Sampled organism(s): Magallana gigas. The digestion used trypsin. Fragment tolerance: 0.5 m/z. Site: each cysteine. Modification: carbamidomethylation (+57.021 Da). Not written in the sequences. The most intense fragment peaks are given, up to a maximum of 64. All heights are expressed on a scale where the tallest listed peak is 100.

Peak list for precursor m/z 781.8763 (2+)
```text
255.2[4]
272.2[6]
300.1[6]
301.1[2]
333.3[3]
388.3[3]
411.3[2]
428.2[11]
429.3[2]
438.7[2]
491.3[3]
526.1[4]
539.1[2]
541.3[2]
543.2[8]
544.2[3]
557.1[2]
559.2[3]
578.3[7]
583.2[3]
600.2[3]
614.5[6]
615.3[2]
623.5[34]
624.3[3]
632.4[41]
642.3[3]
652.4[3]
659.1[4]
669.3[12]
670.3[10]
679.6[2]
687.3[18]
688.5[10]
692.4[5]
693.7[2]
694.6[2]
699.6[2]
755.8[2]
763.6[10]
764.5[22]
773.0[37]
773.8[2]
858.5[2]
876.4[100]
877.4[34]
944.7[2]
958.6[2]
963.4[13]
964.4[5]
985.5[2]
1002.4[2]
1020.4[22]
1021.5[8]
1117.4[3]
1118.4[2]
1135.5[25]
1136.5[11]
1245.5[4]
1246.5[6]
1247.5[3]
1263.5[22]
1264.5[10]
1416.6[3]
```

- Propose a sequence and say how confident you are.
  WIQDGSPSNSGTSVK (prob. 99%)

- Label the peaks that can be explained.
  {"272.2": "a2", "300.1": "b2", "333.3": "y3", "428.2": "b3", "429.3": "b3+i", "438.7": "y9²⁺", "491.3": "y5", "526.1": "b4-NH3", "543.2": "b4", "544.2": "b4+i", "559.2": "y12-H2O²⁺", "578.3": "y6", "583.2": "b5-NH3", "600.2": "b5", "623.5": "y13-H2O²⁺", "632.4": "y13²⁺", "669.3": "b6-H2O", "687.3": "b6", "692.4": "y7", "773.0": "precursor-H2O²⁺", "858.5": "y9-H2O", "876.4": "y9", "877.4": "y9+i", "963.4": "y10", "964.4": "y10+i", "985.5": "b9", "1002.4": "y11-H2O", "1020.4": "y11", "1021.5": "y11+i", "1117.4": "y12-H2O", "1135.5": "y12", "1136.5": "y12+i", "1245.5": "y13-H2O", "1246.5": "y13-NH3", "1247.5": "y13-NH3+i", "1263.5": "y13", "1264.5": "y13+i", "1416.6": "b14"}

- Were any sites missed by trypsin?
  Missed cleavages: none.

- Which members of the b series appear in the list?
  b2, b3, b4, b5, b6, b9 and b14.

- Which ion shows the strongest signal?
  At m/z 876.4: y9, corresponding to the last 9 residues (PSNSGTSVK), charge 1+.